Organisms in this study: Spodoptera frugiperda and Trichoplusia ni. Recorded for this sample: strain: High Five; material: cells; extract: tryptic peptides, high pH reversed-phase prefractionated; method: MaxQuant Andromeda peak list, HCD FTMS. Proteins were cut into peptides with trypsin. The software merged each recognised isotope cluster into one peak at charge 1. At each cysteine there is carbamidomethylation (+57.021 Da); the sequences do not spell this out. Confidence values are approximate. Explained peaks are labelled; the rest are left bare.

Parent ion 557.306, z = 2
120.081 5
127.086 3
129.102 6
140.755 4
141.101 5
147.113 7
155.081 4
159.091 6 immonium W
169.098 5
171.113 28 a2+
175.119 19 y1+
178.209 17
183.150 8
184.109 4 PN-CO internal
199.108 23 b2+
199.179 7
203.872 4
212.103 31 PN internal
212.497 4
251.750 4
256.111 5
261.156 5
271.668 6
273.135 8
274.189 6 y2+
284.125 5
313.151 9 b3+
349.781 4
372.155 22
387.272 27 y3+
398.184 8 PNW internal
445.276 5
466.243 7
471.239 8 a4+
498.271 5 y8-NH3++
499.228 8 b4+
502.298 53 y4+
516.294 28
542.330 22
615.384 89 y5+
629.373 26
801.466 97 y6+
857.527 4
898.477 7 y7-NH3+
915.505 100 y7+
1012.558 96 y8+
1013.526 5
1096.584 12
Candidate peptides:
1. TPNWIDIVR (0.99)
Explained intensity: 71% | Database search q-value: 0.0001